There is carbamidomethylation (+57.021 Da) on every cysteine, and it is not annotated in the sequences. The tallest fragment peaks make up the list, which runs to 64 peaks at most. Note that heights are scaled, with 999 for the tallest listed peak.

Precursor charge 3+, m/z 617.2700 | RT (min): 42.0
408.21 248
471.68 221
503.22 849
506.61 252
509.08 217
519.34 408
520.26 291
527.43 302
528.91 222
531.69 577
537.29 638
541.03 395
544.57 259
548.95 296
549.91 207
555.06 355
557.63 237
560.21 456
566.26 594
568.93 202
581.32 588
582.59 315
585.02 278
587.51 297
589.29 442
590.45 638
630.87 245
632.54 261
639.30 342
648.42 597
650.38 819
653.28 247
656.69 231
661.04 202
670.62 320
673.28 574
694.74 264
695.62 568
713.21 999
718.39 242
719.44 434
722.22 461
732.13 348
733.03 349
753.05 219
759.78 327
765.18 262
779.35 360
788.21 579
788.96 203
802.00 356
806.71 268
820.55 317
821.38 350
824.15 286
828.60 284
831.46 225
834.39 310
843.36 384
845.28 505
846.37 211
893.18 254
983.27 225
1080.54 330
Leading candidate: HDGYSLDGPEEIECTK
Posterior probability: 99%
Chemical formula: C77H116N20O31S | Monoisotopic mass: 1848.7836 Da | Precursor error: +2.5 ppm | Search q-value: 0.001 | From protein: Beta-2-glycoprotein 1 (APOH, P02749) | Protein positions: 235-250 | Observed mass: 1848.788 Da
Peak labels:
408.21 y(3)
471.68 b(9)^2
503.22 y(8)^2
531.69 y(9)^2
537.29 y(4)
560.21 b(5)
589.29 y(10)^2
650.38 y(5)
673.28 b(6)
722.22 b(13)^2
779.35 y(6)
788.21 b(7)
802.00 b(14)^2
845.28 b(8)
846.37 b(8) M+1

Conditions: Sample from Homo sapiens. Proteolysis was carried out with trypsin. Instrument: LTQ Orbitrap Elite, CID. MS2 resolution: low (0.5 m/z tolerance).